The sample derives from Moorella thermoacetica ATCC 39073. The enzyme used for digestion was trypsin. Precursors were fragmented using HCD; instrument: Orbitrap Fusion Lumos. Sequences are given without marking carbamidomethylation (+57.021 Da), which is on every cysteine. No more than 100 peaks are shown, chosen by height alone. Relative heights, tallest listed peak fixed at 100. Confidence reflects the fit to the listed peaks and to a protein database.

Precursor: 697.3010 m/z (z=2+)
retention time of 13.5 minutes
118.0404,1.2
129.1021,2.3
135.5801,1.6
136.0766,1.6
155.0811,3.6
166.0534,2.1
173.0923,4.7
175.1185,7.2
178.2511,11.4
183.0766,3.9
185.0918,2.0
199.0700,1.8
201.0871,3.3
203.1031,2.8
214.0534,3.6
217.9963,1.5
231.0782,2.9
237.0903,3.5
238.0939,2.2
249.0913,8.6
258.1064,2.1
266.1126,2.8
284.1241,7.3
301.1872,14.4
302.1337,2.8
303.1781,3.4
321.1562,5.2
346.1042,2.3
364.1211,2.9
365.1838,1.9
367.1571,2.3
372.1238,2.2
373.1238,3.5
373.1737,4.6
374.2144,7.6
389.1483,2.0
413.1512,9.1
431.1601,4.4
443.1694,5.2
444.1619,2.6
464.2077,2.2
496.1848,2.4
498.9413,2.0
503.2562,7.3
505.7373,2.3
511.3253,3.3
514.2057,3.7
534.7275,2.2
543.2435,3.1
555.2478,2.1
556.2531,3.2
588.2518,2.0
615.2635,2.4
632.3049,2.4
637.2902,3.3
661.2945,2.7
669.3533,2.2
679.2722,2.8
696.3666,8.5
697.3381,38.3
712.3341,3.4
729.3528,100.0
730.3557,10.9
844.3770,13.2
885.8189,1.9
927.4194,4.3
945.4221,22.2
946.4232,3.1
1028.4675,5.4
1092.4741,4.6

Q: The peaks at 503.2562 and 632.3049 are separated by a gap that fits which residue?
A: The gap amounts to 129.0487; the matching residue is glutamate (E) at residue mass 129.0426.

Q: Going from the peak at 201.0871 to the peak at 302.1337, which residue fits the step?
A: Between the peaks lies a gap of 101.0466, matching threonine (T), for which the residue mass is 101.0477.

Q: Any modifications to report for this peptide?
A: Yes. Modification list: oxidation on M4.

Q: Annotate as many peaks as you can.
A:
y1 +R	175.1185
y2 +Q	303.1781
y3 +A	374.2144
y4 +E	503.2562
y5 +E	632.3049
y6 +P	729.3528
y6(2+)	365.1838
y7 +D	844.3770
y8 +T	945.4221
y9 +M[Oxidation]	1092.4741
b2 +EA	201.0871
b3 +T	302.1337
y5-NH3	615.2635
y6-NH3	712.3341
y8-H2O	927.4194
y8-H2O(2+)	464.2077
y9-CH4SO	1028.4675
y10-H2O(2+)	588.2518
b2-H2O	183.0766
b3-H2O	284.1241
b4-H2O	431.1601
a2	173.0923
internal-TM[Oxidation]-H2O	231.0782
internal-TM[Oxidation]	249.0913
y6 iso1	730.3557
y8 iso1	946.4232

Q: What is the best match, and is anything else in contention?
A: EATM[Oxidation]TDPEEAQR
Match confidence: 99%

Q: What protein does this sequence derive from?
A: Fructose-bisphosphate aldolase (Moth_2404, Q2RFV3), residues 151 to 162; number of other genes with the same peptide: 1.

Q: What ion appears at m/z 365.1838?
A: The annotation at m/z 365.1838 is y6(2+), which stands for the last 6 residues (PEEAQR), charge 2+.

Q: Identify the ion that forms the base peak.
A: The m/z 729.3528 peak is y6, meaning the last 6 residues (PEEAQR), charge 1+.